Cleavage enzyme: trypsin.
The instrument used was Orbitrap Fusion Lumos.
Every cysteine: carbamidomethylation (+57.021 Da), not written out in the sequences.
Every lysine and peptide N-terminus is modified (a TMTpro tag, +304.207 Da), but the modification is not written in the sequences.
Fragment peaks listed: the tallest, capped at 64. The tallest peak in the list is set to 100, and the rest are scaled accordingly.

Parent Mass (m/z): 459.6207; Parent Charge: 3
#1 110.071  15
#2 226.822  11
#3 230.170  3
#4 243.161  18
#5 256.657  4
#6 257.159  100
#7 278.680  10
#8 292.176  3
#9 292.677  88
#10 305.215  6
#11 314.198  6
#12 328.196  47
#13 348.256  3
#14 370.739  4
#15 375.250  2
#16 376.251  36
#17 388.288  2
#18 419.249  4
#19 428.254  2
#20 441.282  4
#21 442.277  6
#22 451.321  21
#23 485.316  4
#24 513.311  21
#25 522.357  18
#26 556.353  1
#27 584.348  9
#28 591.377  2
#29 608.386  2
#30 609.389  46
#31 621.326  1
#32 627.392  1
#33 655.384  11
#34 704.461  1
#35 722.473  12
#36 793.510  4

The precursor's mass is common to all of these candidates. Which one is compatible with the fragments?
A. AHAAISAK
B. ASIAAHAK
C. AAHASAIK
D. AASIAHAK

Answer: A

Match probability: 99%
Assigned peaks:
451.32: y1
522.36: y2
609.39: y3
722.47: y4
793.51: y5
376.25: b1
513.31: b2
257.16: b2^2
584.35: b3
292.68: b3^2
655.38: b4
328.20: b4^2
428.25: b6^2
591.38: y3-H2O
704.46: y4-H2O
419.25: b6-H2O^2
348.26: a1
485.32: a2
556.35: a3
627.39: a4
110.07: Imm-H
305.22: intact tag